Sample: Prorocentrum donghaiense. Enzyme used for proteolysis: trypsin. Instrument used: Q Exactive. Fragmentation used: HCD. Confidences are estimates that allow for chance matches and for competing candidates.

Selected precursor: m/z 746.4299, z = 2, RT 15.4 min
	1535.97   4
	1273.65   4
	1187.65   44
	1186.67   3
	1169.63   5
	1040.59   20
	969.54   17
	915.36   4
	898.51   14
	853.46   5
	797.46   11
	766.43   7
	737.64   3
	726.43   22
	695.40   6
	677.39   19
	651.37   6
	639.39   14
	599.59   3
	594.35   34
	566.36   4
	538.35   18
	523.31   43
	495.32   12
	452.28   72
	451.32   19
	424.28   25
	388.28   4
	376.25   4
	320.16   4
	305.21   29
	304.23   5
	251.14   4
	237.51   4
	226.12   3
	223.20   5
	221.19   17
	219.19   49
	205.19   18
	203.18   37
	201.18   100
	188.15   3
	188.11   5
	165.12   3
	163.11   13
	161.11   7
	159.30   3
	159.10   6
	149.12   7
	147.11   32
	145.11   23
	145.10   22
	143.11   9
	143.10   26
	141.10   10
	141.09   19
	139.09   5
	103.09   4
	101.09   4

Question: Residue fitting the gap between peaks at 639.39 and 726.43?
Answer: Between the peaks lies a gap of 87.04, matching serine (S), for which the residue mass is 87.03.

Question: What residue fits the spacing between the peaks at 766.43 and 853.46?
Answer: A difference of 87.03 is observed; it matches serine (S), residue mass 87.03.

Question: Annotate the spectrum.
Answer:
- 305.21: tag ion
- 424.28: a1+
- 451.32: y1+
- 452.28: b1+
- 495.32: a2+
- 523.31: b2+
- 538.35: y2+
- 566.36: a3+
- 594.35: b3+
- 639.39: y3+
- 677.39: b4-H2O+
- 695.40: b4+
- 726.43: y4+
- 766.43: b5+
- 797.46: y5+
- 853.46: b6+
- 898.51: y6+
- 969.54: y7+
- 1040.59: y8+

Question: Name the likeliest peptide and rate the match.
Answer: [iTRAQ8plex]-FAATASTSK[iTRAQ8plex], 99%

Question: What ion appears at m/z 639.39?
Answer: That's y3+ at m/z 639.39, in other words the last 3 residues (TSK), charge 1+.

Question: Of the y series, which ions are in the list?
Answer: y1, y2, y3, y4, y5, y6, y7 and y8.